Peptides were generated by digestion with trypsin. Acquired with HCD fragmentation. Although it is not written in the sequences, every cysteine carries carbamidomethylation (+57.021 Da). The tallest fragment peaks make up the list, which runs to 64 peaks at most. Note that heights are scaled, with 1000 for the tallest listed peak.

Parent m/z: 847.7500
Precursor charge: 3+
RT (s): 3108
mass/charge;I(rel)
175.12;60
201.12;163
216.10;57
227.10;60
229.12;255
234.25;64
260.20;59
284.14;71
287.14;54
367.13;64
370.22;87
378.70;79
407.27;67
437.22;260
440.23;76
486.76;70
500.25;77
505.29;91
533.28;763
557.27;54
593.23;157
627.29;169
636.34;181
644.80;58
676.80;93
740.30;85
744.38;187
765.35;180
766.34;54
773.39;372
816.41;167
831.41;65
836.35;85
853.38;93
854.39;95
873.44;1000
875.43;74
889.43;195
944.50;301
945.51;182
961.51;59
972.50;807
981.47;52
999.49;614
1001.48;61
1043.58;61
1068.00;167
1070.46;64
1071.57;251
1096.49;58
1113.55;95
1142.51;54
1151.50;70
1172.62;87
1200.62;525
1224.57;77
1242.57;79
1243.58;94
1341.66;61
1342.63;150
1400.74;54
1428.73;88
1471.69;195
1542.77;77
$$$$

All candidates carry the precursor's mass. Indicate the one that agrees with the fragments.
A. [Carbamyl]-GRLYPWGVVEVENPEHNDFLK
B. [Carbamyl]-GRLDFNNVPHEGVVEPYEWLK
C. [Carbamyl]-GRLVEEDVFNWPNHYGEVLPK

Answer: A
b and y ion matches: 22 for A, 2 for B and 1 for C.

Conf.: probable
Explained peaks: internal VE-28 = 201.12, internal PE = 227.10, internal VE = 229.12, y2 = 260.20, internal PW = 284.14, internal HND = 367.13, b3 = 370.22, y3 = 407.27, b7^2 = 437.22, internal PWGV = 440.23, b8^2 = 486.76, y8^2 = 500.25, a4 = 505.29, b4 = 533.28, y9^2 = 557.27, internal PEHND = 593.23, y5 = 636.34, internal PEHNDF = 740.30, y6 = 773.39, b6 = 816.41, b7 = 873.44, b8 = 972.50, y8-18 = 981.47, y8 = 999.49, b17-18^2 = 1001.48, a9 = 1043.58, b18^2 = 1068.00, b9 = 1071.57, y9-17 = 1096.49, y9 = 1113.55, a10 = 1172.62, b10 = 1200.62, y10-18 = 1224.57, y10 = 1242.57, y10+i = 1243.58, y11 = 1341.66, a12 = 1400.74, b12 = 1428.73, b13 = 1542.77